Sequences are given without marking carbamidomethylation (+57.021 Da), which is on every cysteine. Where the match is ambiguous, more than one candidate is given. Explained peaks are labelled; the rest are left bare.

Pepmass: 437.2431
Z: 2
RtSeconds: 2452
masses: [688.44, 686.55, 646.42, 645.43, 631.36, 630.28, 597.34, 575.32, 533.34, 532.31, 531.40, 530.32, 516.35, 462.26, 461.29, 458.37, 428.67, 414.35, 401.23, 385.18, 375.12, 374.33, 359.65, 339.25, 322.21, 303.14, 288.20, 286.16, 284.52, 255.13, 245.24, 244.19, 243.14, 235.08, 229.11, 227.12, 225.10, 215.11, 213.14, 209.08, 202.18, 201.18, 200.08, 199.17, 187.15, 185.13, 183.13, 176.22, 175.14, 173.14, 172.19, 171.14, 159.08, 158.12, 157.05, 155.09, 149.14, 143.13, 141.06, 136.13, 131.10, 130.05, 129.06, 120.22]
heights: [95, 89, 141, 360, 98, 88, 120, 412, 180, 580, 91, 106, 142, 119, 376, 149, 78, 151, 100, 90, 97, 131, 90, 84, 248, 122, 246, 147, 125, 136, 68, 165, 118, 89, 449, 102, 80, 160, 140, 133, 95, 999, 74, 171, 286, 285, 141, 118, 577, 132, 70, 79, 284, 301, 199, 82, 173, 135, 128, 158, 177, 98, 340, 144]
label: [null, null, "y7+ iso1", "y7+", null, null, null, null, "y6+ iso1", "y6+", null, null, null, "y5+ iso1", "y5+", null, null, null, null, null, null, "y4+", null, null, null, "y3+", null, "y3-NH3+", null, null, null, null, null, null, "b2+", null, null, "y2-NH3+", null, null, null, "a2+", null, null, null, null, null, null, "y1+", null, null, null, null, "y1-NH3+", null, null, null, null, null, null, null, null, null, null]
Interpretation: DLLASAAGR
Assignment confidence: 99%
Next best: none
PTMs: none
Monoisotopic mass: 872.4716 Da
Share of listed intensity explained: 40%
Bonds covered: 6 of 8
Source protein: Thioesterase superfamily protein (MSMEG_0128, A0QNQ6)
Taxon: Mycolicibacterium smegmatis
Neutral mass: 872.472 Da

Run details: The material is from Mycolicibacterium smegmatis. Sample conditions: material: whole cells; medium: Middlebrook 7H9; time: mid-exponential phase (OD600 0.8); genotype: wild type. Enzymatic digestion was performed using trypsin. MS/MS acquired on Orbitrap Fusion. Low-resolution MS/MS; allow 0.5 m/z on fragment masses.